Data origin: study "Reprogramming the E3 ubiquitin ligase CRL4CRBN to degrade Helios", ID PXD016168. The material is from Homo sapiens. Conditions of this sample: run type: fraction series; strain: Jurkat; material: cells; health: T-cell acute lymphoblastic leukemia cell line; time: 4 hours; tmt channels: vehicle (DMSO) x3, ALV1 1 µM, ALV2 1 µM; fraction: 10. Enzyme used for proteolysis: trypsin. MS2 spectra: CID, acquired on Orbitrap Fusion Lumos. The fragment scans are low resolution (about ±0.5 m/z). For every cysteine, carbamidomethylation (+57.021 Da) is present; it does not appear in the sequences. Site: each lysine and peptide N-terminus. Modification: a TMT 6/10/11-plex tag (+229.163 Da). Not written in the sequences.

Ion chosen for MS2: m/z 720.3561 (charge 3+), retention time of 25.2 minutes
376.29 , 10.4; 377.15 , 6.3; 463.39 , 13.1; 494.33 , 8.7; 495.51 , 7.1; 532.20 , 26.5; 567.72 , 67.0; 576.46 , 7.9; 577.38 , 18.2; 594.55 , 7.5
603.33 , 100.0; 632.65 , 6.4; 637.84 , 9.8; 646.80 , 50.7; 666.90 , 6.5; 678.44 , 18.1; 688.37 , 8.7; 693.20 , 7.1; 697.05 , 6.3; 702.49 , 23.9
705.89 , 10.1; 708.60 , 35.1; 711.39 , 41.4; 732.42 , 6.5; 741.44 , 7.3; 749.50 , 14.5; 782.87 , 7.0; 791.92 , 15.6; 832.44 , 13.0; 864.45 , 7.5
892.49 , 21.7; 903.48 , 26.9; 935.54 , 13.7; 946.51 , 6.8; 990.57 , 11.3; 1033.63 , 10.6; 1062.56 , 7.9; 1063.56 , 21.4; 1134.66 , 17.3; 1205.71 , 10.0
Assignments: 376.29 y1, 463.39 y2, 576.46 y9-H2O²⁺, 577.38 y3, 678.44 y4, 697.05 b12-H2O²⁺, 705.89 b12²⁺, 741.44 b13²⁺, 749.50 y5, 782.87 b14-H2O²⁺, 791.92 b14²⁺, 832.44 b6, 892.49 b16²⁺, 903.48 b7, 935.54 y7, 990.57 b8
Potential peptides:
- GEDSTLASSM(+15.99)GEATNSK (99%)
Modified residues: oxidation on M10; Formula: C81[13C]8H149N21[15N]2O36S; Theoretical neutral mass: 2158.0465 Da; Mass error: -0.0 ppm; Backbone bonds with an ion: 9 of 16; Protein: Helicase ARIP4 (RAD54L2, Q9Y4B4); Location: 666-682; Organism: Homo sapiens; Stretches of unproven order: G1-L6, S9-M10, G11-E12